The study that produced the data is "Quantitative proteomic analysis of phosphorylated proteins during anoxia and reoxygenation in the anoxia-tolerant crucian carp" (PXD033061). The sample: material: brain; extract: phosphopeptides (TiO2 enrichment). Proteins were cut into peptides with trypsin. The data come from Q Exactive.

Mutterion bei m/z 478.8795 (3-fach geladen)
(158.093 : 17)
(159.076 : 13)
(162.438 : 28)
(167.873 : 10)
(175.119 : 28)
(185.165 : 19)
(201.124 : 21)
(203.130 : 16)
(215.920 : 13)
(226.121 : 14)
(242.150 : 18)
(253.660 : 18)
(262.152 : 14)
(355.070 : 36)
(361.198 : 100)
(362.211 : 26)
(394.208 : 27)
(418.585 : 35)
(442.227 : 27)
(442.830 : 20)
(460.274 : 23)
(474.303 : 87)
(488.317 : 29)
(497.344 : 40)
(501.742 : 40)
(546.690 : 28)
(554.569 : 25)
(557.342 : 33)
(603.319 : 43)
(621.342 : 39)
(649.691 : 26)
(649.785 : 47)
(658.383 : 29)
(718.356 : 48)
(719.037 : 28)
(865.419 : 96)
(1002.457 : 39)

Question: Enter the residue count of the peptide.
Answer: It contains 11 residues.

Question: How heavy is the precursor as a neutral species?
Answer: It comes to 1433.617 Da, via (m/z − 1.00728) × 3.

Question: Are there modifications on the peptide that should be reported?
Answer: Yes; carbamidomethylation on C4.

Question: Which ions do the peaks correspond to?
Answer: 175.119 (y1), 361.198 (y2), 603.319 (y4), 718.356 (y5), 865.419 (y6), 501.742 (y7²⁺), 159.076 (b2), 158.093 (y1-NH3)

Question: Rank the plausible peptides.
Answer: SANC(+57.02)HFDIEWR [99%]